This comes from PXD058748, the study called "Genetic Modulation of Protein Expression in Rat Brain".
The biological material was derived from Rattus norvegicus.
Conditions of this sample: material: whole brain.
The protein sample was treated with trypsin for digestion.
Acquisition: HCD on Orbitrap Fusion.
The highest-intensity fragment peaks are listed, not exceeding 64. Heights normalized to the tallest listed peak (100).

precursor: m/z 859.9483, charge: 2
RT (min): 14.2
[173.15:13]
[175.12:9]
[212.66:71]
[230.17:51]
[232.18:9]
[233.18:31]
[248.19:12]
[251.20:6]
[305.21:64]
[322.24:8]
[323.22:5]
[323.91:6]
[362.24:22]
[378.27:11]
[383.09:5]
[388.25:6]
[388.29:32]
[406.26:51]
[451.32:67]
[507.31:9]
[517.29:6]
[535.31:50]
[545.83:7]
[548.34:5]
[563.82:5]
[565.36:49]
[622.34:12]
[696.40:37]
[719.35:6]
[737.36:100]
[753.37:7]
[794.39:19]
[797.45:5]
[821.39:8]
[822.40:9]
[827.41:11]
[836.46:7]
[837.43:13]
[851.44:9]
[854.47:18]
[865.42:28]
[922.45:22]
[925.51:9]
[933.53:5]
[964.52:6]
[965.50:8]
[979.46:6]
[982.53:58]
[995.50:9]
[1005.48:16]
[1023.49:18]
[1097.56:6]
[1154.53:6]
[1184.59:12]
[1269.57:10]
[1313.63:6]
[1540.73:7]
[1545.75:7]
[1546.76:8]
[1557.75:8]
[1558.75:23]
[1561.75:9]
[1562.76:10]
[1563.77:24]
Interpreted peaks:
b4	737.36
y1	451.32
tag ion	305.21
y7	982.53
b1	406.26
b2	535.31
y2	565.36
y3	696.40
b6	865.42
b7	922.45
b5	794.39
y5	854.47
b8	1023.49
b8-H2O	1005.48
a6	837.43
y9	1184.59
b3	622.34
a1	378.27
a8	995.50
a2	507.31
y6	925.51
p-NH3++	851.44
y7-NH3	965.50
y5-H2O	836.46
b9	1154.53
y10	1313.63
y8	1097.56
b2-H2O	517.29
b4-H2O	719.35
y7-H2O	964.52
y2-NH3	548.34
y4	797.45
Proposed peptide: (+304.21)-TESDGAGTMNK(+304.21) (99%)
Modifications: a TMTpro tag on the N-terminus and a TMTpro tag on K11 | Elemental formula: C58[13C]14H121N15[15N]4O26S | Calculated mass: 1717.8802 Da | Matched intensity: 62% | From protein: Numb-like protein (Numbl, A1L1I3) | Location: 34-44